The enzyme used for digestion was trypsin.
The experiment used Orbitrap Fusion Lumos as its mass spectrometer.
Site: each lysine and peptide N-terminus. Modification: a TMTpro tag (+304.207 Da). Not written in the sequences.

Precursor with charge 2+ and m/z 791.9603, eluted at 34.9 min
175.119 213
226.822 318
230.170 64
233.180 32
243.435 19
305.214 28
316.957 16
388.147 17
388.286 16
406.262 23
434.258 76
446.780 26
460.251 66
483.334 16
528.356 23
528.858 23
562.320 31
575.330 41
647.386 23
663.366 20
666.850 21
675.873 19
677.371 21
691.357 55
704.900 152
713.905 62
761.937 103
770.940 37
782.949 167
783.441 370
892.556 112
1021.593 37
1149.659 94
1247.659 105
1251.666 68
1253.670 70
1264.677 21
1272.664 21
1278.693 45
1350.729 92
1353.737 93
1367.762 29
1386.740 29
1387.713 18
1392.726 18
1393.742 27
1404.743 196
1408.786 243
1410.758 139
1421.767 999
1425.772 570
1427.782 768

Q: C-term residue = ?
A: R, arginine.

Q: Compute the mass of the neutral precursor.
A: 1581.906 Da, i.e. (m/z − 1.00728) × 2.

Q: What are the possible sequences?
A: EQEKGLDR (prob. 0.90)

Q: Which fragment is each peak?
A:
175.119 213 y1
226.822 318 ?
230.170 64 ?
233.180 32 ?
243.435 19 ?
305.214 28 tag ion
316.957 16 ?
388.147 17 ?
388.286 16 ?
406.262 23 a1
434.258 76 b1
446.780 26 y5++
460.251 66 y4
483.334 16 ?
528.356 23 ?
528.858 23 ?
562.320 31 b2
575.330 41 y7++
647.386 23 b6++
663.366 20 a3
666.850 21 ?
675.873 19 ?
677.371 21 ?
691.357 55 b3
704.900 152 b7++
713.905 62 ?
761.937 103 ?
770.940 37 ?
782.949 167 parent-H2O++
783.441 370 parent-NH3++
892.556 112 y5
1021.593 37 y6
1149.659 94 y7
1247.659 105 ?
1251.666 68 ?
1253.670 70 ?
1264.677 21 ?
1272.664 21 ?
1278.693 45 ?
1350.729 92 ?
1353.737 93 ?
1367.762 29 ?
1386.740 29 ?
1387.713 18 ?
1392.726 18 ?
1393.742 27 ?
1404.743 196 ?
1408.786 243 b7
1410.758 139 ?
1421.767 999 ?
1425.772 570 ?
1427.782 768 ?